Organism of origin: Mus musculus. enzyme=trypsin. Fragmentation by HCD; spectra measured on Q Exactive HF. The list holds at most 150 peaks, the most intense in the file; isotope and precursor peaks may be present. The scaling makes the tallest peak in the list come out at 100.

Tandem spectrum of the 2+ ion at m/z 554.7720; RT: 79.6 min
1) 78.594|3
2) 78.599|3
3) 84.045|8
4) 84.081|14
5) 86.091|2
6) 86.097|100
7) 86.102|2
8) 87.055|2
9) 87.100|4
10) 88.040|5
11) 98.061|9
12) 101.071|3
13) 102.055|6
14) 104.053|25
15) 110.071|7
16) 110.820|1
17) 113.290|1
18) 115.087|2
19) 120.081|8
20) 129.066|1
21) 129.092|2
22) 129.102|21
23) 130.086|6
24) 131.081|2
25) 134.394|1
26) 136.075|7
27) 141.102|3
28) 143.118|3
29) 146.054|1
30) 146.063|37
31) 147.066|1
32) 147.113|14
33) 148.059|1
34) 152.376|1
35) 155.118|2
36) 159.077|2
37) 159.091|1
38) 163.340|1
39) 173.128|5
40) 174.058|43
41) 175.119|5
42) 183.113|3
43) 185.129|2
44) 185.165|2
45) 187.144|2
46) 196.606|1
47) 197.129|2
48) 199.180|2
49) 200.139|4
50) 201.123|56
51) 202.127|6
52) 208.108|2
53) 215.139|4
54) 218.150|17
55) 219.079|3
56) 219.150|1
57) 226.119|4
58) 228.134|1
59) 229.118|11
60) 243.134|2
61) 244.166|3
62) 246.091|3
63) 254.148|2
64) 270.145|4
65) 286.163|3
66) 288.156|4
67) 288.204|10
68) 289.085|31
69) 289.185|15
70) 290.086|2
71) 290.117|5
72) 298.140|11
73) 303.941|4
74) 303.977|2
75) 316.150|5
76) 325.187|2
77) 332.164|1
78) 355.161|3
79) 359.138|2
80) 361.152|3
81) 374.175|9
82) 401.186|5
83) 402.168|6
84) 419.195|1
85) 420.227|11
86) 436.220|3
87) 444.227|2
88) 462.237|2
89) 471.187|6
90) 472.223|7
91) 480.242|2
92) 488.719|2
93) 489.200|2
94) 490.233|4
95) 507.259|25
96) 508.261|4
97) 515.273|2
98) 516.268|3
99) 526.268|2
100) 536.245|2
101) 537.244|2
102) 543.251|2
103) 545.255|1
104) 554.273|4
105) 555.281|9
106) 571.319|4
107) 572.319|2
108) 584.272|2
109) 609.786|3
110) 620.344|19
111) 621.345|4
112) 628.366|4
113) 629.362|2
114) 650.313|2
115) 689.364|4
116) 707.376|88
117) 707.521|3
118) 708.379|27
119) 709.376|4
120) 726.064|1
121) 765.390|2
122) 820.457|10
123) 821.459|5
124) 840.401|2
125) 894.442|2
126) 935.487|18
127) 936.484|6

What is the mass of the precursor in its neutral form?
Multiplying (m/z − 1.00728) by 2 gives a neutral mass of 1107.529 Da.

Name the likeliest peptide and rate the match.
(ac)-MDISLSMAAK - secure, 99%

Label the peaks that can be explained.
147.113	y1 +K
218.150	y2 +A
289.185	y3 +A
420.227	y4 +M
507.259	y5 +S
620.344	y6 +L
707.376	y7 +S
820.457	y8 +I
935.487	y9 +D
174.058	b1 +(ac)-M
289.085	b2 +D
402.168	b3 +I
489.200	b4 +S
129.102	y1-18
130.086	y1-17
200.139	y2-18
201.123	y2-17
490.233	y5-17
689.364	y7-18
471.187	b4-18
584.272	b5-18
146.063	a1
374.175	a3
219.079	SM internal
229.118	DI internal
270.145	SLS-18 internal
288.156	SLS internal
290.117	SMA internal
298.140	DIS-18 internal
316.150	DIS internal
332.164	LSM internal
361.152	SMAA internal
419.195	SLSM internal
84.081	immonium K-17
86.097	immonium L/I
88.040	immonium D
104.053	immonium M
87.100	immonium L/I M+1
147.066	a1 M+1
202.127	y2-17 M+1
290.086	b2 M+1
508.261	y5 M+1
621.345	y6 M+1
708.379	y7 M+1
709.376	y7 M+2
821.459	y8 M+1
936.484	y9 M+1

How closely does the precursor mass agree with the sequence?
The deviation from the calculated m/z of 554.7725 is -0.9 ppm.

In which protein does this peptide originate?
Very-long-chain enoyl-CoA reductase (Tecr, A0A5F8MQC8), residues 1 to 10.

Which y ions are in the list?
y1, y2, y3, y4, y5, y6, y7, y8 and y9.